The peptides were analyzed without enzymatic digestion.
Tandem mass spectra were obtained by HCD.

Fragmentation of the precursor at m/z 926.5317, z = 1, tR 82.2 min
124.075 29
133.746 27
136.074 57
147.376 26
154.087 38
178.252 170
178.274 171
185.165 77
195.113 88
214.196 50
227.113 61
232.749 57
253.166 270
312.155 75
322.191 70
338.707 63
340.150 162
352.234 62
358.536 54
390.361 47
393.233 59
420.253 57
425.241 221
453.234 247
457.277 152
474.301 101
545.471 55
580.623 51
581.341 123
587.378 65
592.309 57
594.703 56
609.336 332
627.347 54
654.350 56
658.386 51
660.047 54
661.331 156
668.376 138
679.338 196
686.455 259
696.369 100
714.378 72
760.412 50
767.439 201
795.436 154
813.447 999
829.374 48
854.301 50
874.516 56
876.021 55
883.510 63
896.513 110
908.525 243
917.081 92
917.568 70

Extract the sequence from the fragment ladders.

With m/z 926.5317 and charge 1+, the precursor has a neutral mass of 925.524 Da.

b series read N-terminus first; origin at a proton (1.007):
b? 340.150: +339.143 = a stretch that the mass alone does not identify
b? 453.234: +113.084 = L/I
b? 609.336: +156.102 = R
b? 696.369: +87.033 = S
b? 795.436: +99.067 = V
Subtracting water and the last b ion from MH+: 113.09 = L/I

Putting the steps together: [339.143 Da]LRSVL. This is not a full sequence. Any L could be I.

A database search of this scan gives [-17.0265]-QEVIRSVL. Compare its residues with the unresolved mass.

[-17.0265]-QEV weighs 339.143, for the gap of 339.143.
Total: 925.523 Da calculated, 925.524 Da from the precursor.

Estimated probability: 99%
Ions assigned: 312.155 (a3) | 340.150 (b3) | 425.241 (a4) | 453.234 (b4) | 457.277 (y4-NH3) | 474.301 (y4) | 581.341 (a5) | 592.309 (b5-NH3) | 609.336 (b5) | 668.376 (a6) | 679.338 (b6-NH3) | 686.455 (y6) | 696.369 (b6) | 767.439 (a7) | 795.436 (b7) | 908.525 (precursor-H2O)